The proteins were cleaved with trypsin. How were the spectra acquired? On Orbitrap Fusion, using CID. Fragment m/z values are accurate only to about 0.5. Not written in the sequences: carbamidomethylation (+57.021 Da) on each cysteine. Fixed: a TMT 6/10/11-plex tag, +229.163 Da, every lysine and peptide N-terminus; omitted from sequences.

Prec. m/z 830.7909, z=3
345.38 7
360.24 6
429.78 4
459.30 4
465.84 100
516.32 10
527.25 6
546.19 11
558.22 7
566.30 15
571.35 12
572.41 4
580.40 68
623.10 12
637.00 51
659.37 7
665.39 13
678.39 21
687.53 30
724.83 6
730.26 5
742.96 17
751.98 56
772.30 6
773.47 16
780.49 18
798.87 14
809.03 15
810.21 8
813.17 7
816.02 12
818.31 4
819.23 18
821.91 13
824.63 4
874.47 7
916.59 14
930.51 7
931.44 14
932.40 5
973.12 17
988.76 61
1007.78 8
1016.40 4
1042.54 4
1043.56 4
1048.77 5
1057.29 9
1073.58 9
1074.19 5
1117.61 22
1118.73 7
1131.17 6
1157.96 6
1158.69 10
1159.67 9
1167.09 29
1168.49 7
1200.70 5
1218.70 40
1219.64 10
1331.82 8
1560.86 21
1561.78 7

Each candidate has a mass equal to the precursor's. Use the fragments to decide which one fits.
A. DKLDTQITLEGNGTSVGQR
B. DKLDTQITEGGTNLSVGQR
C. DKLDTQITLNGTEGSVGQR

Answer: B
Per candidate, the matched b and y ions number 23 for A, 30 for B and 22 for C.

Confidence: 0.99
Assigned peaks: {"y3 +GQR": 360.24, "y4 +V": 459.30, "y6 +LS": 659.37, "y7 +N": 773.47, "y8 +T": 874.47, "y9 +G": 931.44, "y10 +G": 988.76, "y11 +E": 1117.61, "y12 +T": 1218.70, "y13 +I": 1331.82, "y15 +TQ": 1560.86, "y18++ +KLD": 1073.58, "b1 +D": 345.38, "b4 +KLD": 930.51, "b4++": 465.84, "b5++ +T": 516.32, "b6++ +Q": 580.40, "b7++ +I": 637.00, "b8++ +T": 687.53, "b9++ +E": 751.98, "b10++ +G": 780.49, "b11++ +G": 809.03, "b13++ +TN": 916.59, "b14++ +L": 973.12, "b18++": 1158.69, "y12-H2O": 1200.70, "b9-H2O++": 742.96, "b15-H2O++": 1007.78, "b16-H2O++": 1057.29, "y9 isotope": 932.40, "y11 isotope": 1118.73, "y12 isotope": 1219.64, "y15 isotope": 1561.78}